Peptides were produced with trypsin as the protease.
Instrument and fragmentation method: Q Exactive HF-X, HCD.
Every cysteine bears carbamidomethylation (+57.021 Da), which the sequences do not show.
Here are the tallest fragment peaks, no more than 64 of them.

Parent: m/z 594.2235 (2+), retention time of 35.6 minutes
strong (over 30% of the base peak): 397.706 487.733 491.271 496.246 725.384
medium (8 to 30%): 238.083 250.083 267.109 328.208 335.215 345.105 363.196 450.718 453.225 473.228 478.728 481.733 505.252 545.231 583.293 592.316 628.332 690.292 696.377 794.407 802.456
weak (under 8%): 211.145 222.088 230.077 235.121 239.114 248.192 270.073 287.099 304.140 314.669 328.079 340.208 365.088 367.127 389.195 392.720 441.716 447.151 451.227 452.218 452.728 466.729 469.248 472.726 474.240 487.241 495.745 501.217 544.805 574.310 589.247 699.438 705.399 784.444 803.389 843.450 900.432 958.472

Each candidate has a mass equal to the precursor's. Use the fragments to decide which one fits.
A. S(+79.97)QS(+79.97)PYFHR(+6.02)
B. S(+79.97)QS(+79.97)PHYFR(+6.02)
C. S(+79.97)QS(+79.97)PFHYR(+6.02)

It is B, S(+79.97)QS(+79.97)PHYFR(+6.02).

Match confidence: confident
Interpreted peaks: y4++ at 314.669, y2 at 328.208, y5++ at 363.196, b3-H3PO4 at 365.088, y6-H3PO4++ at 397.706, y3-NH3 at 474.240, y3 at 491.271, p-H3PO4++ at 545.231, y4 at 628.332, y5 at 725.384, y6-H3PO4 at 794.407